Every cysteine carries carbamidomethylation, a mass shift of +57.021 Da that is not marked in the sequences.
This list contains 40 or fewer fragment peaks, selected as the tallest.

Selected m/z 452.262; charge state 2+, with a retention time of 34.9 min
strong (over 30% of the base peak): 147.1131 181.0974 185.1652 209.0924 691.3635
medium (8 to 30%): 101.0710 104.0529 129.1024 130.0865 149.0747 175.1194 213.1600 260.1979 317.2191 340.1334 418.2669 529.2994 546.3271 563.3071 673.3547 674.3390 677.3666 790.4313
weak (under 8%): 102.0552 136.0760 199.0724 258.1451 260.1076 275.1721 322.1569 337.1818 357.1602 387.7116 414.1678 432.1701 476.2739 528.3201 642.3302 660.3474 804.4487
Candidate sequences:
- LVQSSELK | 0.99
Theoretical neutral mass: 902.5073 Da | Bonds covered: 6 of 7 | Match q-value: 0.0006 | Precursor neutral mass: 902.509 Da
Marked peaks:
m/z 147.1131: y_1+
m/z 260.1979: y_2+
m/z 476.2739: y_4+
m/z 563.3071: y_5+
m/z 691.3635: y_6+
m/z 790.4313: y_7+
m/z 213.1600: b_2+
m/z 129.1024: y_1-H2O+
m/z 130.0865: y_1-NH3+
m/z 673.3547: y_6-H2O+
m/z 674.3390: y_6-NH3+
m/z 337.1818: y_6-H2O++
m/z 185.1652: a_2+
m/z 432.1701: internal-QSSE
m/z 101.0710: Imm-Q
m/z 102.0552: Imm-E

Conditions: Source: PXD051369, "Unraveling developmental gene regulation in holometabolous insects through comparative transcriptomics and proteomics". Material from Bombyx mori was analysed. Sample conditions: material: whole animal; time: pupa, day 3 post-pupation; stage: pupa. The peptides result from digestion with trypsin. MS instrument: Orbitrap Exploris 480 | fragmentation: HCD.